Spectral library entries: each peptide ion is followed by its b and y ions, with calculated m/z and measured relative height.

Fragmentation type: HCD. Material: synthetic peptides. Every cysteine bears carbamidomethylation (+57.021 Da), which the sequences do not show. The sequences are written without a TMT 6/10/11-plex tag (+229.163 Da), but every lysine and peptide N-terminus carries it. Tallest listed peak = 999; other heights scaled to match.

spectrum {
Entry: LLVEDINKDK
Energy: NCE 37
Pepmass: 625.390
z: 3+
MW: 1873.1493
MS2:
343.254 (int. 909) = b1
376.276 (int. 959) = y1
424.784 (int. 120) = y3^2
456.338 (int. 579) = b2
481.805 (int. 160) = y4^2
491.303 (int. 200) = y2
538.347 (int. 999) = y5^2
555.407 (int. 270) = b3
595.861 (int. 180) = y6^2
660.382 (int. 170) = y7^2
684.449 (int. 140) = b4
692.434 (int. 70) = b8^2
709.916 (int. 220) = y8^2
749.948 (int. 240) = b9^2
766.458 (int. 320) = y9^2
799.476 (int. 440) = b5
848.561 (int. 30) = y3
912.560 (int. 50) = b6
962.604 (int. 60) = y4
1026.603 (int. 30) = b7
1075.688 (int. 30) = y5
1190.714 (int. 40) = y6
1319.757 (int. 50) = y7
1418.826 (int. 20) = y8
}

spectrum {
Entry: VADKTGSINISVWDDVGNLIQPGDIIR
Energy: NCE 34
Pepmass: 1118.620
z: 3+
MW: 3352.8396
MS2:
175.119 (int. 280) = y1
288.203 (int. 70) = y2
329.239 (int. 180) = b1
400.276 (int. 100) = b2
401.287 (int. 210) = y3
487.308 (int. 80) = b5^2
515.303 (int. 250) = b3
559.335 (int. 160) = b7^2
615.877 (int. 230) = b8^2
670.388 (int. 689) = y6
672.898 (int. 999) = b9^2
729.440 (int. 669) = b10^2
772.956 (int. 819) = b11^2
798.447 (int. 300) = y7
822.490 (int. 280) = b12^2
911.531 (int. 270) = y8
915.530 (int. 70) = b13^2
973.043 (int. 200) = b14^2
1024.615 (int. 140) = y9
1030.557 (int. 519) = b15^2
1080.091 (int. 110) = b16^2
1117.662 (int. 110) = b7
1138.658 (int. 150) = y10
1165.623 (int. 140) = b18^2
1195.679 (int. 519) = y11
1278.707 (int. 100) = b20^2
1294.748 (int. 330) = y12
1344.789 (int. 130) = b9
1409.775 (int. 280) = y13
1420.279 (int. 110) = y24^2
1457.873 (int. 90) = b10
1524.802 (int. 280) = y14
1710.881 (int. 290) = y15
1896.981 (int. 90) = y17
}

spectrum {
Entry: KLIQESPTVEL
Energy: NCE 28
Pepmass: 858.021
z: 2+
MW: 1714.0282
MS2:
261.145 (int. 20) = y2
360.213 (int. 30) = y3
535.852 (int. 170) = b5^2
558.313 (int. 240) = y5
579.368 (int. 370) = b6^2
587.428 (int. 40) = b1
627.895 (int. 40) = b7^2
645.345 (int. 50) = y6
678.419 (int. 689) = b8^2
700.512 (int. 30) = b2
727.953 (int. 849) = b9^2
792.474 (int. 999) = b10^2
813.596 (int. 60) = b3
902.447 (int. 10) = y8
941.655 (int. 30) = b4
1070.697 (int. 60) = b5
1157.729 (int. 150) = b6
1355.830 (int. 20) = b8
1454.898 (int. 10) = b9
}

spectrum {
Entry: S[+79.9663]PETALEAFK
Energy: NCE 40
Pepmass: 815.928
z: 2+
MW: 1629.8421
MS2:
376.276 (int. 999) = y1
397.169 (int. 699) = b1
523.344 (int. 490) = y2
594.381 (int. 639) = y3
723.424 (int. 390) = y4
795.349 (int. 30) = b5
836.508 (int. 250) = y5
907.545 (int. 170) = y6
1008.593 (int. 150) = y7
1037.475 (int. 30) = b7
1234.688 (int. 260) = y9
}

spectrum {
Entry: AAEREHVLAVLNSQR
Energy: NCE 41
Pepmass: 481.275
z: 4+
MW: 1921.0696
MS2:
175.119 (int. 190) = y1
301.207 (int. 30) = b1
303.178 (int. 60) = y2
308.501 (int. 40) = b6^3
329.198 (int. 60) = b4^2
341.524 (int. 20) = b7^3
372.244 (int. 20) = b2
390.210 (int. 200) = y3
393.719 (int. 140) = b5^2
394.225 (int. 50) = y7^2
402.898 (int. 20) = b9^3
462.248 (int. 999) = b6^2
500.301 (int. 10) = y9^2
501.287 (int. 30) = b3
504.252 (int. 559) = y4
511.783 (int. 689) = b7^2
568.325 (int. 679) = b8^2
568.830 (int. 450) = y10^2
603.843 (int. 669) = b9^2
617.337 (int. 330) = y5
653.377 (int. 70) = b10^2
657.388 (int. 10) = b4
716.405 (int. 60) = y6
786.431 (int. 20) = b5
787.442 (int. 90) = y7
923.490 (int. 30) = b6
1022.558 (int. 20) = b7
}

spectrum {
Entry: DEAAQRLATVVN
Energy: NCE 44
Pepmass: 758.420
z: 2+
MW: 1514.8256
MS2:
133.061 (int. 330) = y1
232.129 (int. 110) = y2
345.197 (int. 839) = b1
450.740 (int. 330) = b6^2
474.240 (int. 629) = b2
507.283 (int. 80) = b7^2
542.801 (int. 120) = b8^2
545.277 (int. 999) = b3
593.325 (int. 170) = b9^2
616.314 (int. 969) = b4
642.859 (int. 70) = b10^2
692.393 (int. 30) = b11^2
744.373 (int. 310) = b5
1013.558 (int. 10) = b7
1042.600 (int. 30) = y10
1171.643 (int. 50) = y11
1185.642 (int. 20) = b9
}

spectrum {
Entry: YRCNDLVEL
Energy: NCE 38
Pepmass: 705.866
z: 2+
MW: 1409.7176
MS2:
132.102 (int. 30) = y1
261.145 (int. 10) = y2
393.234 (int. 10) = b1
412.208 (int. 20) = b4^2
469.721 (int. 999) = b5^2
526.263 (int. 270) = b6^2
575.797 (int. 170) = b7^2
640.319 (int. 150) = b8^2
938.435 (int. 100) = b5
1051.519 (int. 50) = b6
1150.588 (int. 20) = b7
}